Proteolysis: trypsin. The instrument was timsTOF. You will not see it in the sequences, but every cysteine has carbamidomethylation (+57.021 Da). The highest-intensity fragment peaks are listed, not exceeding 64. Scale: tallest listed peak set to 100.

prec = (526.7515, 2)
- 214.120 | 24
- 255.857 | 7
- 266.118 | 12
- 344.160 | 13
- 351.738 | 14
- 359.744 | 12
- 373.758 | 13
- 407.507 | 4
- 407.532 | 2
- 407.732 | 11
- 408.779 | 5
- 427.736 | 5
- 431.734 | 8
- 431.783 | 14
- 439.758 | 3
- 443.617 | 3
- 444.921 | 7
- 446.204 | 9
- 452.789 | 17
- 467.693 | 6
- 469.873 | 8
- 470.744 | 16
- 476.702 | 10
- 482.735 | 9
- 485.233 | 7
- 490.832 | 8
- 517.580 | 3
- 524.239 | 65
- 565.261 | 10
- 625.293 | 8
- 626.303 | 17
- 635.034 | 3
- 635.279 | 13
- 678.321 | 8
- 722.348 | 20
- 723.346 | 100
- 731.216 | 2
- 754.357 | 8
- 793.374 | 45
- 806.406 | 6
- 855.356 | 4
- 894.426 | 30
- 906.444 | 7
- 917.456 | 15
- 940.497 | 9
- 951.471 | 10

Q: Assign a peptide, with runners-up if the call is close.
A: TGTAPTYEGR - secure

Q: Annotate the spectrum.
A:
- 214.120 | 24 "unknown"
- 255.857 | 7 "unknown"
- 266.118 | 12 "unknown"
- 344.160 | 13 "y(3)-NH3"
- 351.738 | 14 "unknown"
- 359.744 | 12 "unknown"
- 373.758 | 13 "unknown"
- 407.507 | 4 "unknown"
- 407.532 | 2 "unknown"
- 407.732 | 11 "unknown"
- 408.779 | 5 "unknown"
- 427.736 | 5 "unknown"
- 431.734 | 8 "unknown"
- 431.783 | 14 "unknown"
- 439.758 | 3 "unknown"
- 443.617 | 3 "unknown"
- 444.921 | 7 "unknown"
- 446.204 | 9 "unknown"
- 452.789 | 17 "unknown"
- 467.693 | 6 "unknown"
- 469.873 | 8 "unknown"
- 470.744 | 16 "unknown"
- 476.702 | 10 "unknown"
- 482.735 | 9 "unknown"
- 485.233 | 7 "unknown"
- 490.832 | 8 "unknown"
- 517.580 | 3 "unknown"
- 524.239 | 65 "y(4)"
- 565.261 | 10 "unknown"
- 625.293 | 8 "y(5)"
- 626.303 | 17 "unknown"
- 635.034 | 3 "unknown"
- 635.279 | 13 "unknown"
- 678.321 | 8 "unknown"
- 722.348 | 20 "y(6)"
- 723.346 | 100 "unknown"
- 731.216 | 2 "unknown"
- 754.357 | 8 "unknown"
- 793.374 | 45 "y(7)"
- 806.406 | 6 "unknown"
- 855.356 | 4 "unknown"
- 894.426 | 30 "y(8)"
- 906.444 | 7 "unknown"
- 917.456 | 15 "unknown"
- 940.497 | 9 "unknown"
- 951.471 | 10 "y(9)"

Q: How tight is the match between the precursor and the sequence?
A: From the calculated m/z, 526.7540, an error of -4.7 ppm follows.

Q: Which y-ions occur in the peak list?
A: y4, y5, y6, y7, y8 and y9.